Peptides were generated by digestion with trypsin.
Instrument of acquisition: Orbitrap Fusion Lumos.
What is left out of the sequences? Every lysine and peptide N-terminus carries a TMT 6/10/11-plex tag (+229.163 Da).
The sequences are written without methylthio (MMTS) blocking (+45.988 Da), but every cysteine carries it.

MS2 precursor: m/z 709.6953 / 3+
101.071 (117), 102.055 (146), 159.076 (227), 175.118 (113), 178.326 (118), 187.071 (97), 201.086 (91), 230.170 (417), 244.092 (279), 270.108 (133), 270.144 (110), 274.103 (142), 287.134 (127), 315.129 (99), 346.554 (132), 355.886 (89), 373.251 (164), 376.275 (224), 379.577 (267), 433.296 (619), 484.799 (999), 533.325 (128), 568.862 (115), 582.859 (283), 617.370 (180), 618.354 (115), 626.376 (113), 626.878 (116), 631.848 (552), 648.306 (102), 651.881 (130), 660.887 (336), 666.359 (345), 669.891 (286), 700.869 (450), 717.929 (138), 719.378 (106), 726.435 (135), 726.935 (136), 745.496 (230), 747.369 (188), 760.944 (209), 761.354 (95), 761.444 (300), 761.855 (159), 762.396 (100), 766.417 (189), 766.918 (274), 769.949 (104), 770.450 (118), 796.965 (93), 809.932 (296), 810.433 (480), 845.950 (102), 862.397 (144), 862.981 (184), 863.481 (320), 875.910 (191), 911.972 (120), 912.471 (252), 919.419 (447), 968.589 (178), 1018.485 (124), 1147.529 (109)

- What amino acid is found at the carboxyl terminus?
  S (serine).

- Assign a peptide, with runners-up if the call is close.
  SKAPGS(+79.97)PVSSLSADQAS [99%]

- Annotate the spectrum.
  101.071,imm Q
159.076,y2-H2O
187.071,int(AD)
230.170,intact tag
244.092,int(DQ)
274.103,int(SAD)
287.134,y3-H2O
315.129,int(ADQ)
373.251,b3++
484.799,b6-H3PO4++
533.325,b7-H3PO4++
582.859,b8-H3PO4++
626.376,b9-H3PO4++
626.878,b9-H3PO4++ iso1
631.848,b8++
666.359,b9-H2O++
669.891,b10-H3PO4++
726.435,b11-H3PO4++
726.935,b11-H3PO4++ iso1
745.496,b3
766.417,b11-H2O++
766.918,b11-NH3++
769.949,b12-H3PO4++
770.450,b12-H3PO4++ iso1
809.932,b12-H2O++
810.433,b12-NH3++
845.950,b13-NH3++
862.981,b14-H3PO4++
863.481,b14-H3PO4++ iso1
911.972,b14++
912.471,b14++ iso1
968.589,b6-H3PO4

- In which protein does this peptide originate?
  Tether containing UBX domain for GLUT4 (Aspscr1, Q8VBT9), residues 188 to 204.

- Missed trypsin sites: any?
  The number of missed sites is 1: after K2.